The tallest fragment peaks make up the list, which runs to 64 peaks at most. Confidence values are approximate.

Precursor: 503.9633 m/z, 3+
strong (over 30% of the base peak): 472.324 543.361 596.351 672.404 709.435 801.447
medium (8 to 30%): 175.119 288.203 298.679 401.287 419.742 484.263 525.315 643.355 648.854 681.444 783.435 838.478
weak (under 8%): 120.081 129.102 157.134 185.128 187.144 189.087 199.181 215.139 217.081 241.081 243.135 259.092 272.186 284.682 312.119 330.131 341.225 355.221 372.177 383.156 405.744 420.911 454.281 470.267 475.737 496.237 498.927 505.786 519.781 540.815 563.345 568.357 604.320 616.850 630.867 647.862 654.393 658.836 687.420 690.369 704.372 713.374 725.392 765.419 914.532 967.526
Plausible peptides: {"PRSLAAIEEAALLR": "99%"}
Formula: C66H116N20O20
Share of listed intensity explained: 81%
Peak identities:
| m/z | ion |
|---|---|
| 157.134 | internal LA-CO |
| 175.119 | y1 |
| 185.128 | internal LA |
| 215.139 | internal IE-CO |
| 241.081 | internal EE-H2O |
| 243.135 | internal IE |
| 259.092 | internal EE |
| 272.186 | y5++ |
| 288.203 | y2 |
| 298.679 | b6++ |
| 312.119 | internal EEA-H2O |
| 330.131 | internal EEA |
| 355.221 | b7++ |
| 372.177 | internal IEE |
| 401.287 | y3 |
| 419.742 | b8++ |
| 454.281 | b4 |
| 472.324 | y4 |
| 484.263 | b9++ |
| 519.781 | b10++ |
| 525.315 | b5 |
| 543.361 | y5 |
| 568.357 | a6 |
| 596.351 | b6 |
| 654.393 | y6-H2O |
| 672.404 | y6 |
| 681.444 | a7 |
| 709.435 | b7 |
| 783.435 | y7-H2O |
| 801.447 | y7 |
| 838.478 | b8 |
| 914.532 | y8 |
| 967.526 | b9 |

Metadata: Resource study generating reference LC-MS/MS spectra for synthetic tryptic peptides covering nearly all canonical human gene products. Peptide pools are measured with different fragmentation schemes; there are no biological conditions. Experimental condition: run type: standard. Fragmentation: HCD. Sample: chemically synthesised peptides.